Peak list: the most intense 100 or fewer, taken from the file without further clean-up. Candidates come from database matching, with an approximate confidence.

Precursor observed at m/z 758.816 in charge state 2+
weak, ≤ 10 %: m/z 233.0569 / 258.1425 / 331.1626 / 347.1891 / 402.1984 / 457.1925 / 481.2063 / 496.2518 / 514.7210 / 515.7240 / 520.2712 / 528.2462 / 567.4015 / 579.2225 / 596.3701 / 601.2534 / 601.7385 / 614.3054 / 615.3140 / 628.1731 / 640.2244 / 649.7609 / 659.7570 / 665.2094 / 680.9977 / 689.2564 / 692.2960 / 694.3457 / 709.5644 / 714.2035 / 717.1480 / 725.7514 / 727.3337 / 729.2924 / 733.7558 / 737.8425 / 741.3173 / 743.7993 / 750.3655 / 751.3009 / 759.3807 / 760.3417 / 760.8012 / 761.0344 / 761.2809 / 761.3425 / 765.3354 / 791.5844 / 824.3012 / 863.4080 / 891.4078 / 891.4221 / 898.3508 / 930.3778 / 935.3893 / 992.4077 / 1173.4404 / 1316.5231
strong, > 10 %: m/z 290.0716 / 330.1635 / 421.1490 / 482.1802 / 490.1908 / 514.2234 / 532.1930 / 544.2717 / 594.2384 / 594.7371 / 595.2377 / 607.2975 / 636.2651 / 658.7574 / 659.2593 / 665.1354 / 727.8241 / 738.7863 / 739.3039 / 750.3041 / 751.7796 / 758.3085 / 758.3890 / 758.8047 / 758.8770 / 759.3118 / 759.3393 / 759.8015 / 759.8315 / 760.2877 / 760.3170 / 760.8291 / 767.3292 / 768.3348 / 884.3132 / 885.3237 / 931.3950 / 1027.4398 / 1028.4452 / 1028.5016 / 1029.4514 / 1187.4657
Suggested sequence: SIEC[Carbamidomethyl]PYC[Carbamidomethyl]SSASQK
Posterior probability: 99%
Mods: carbamidomethylation on C4 and carbamidomethylation on C7 | Molecular formula: C61H97N17O24S2 | Calculated mass: 1515.6334 Da | Share of listed intensity explained: 36% | Backbone bonds with an ion: 6 of 12 | Measured neutral mass: 1515.617 Da
Ions assigned: 258.1425 y2-NH3, 330.1635 b3, 421.1490 internal C[Carbamidomethyl]PY, 490.1908 b4, 514.2234 y9²⁺, 514.7210 y9²⁺+i, 520.2712 y5, 594.2384 y10²⁺, 594.7371 y10²⁺+i, 607.2975 y6, 658.7574 y11²⁺, 659.2593 y11²⁺+i, 659.7570 y11²⁺+2i, 750.3041 b6, 751.3009 b6+i, 767.3292 y7, 768.3348 y7+i, 1027.4398 y9, 1028.4452 y9+i, 1029.4514 y9+2i, 1187.4657 y10

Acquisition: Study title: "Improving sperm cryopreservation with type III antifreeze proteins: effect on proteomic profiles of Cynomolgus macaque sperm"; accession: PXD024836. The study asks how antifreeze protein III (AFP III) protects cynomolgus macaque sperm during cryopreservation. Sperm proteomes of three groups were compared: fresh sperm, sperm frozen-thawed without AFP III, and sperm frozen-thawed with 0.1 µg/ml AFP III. Sample conditions: organism: Macaca fascicularis; material: sperm. The digesting enzyme was trypsin. Data acquired on timsTOF Pro.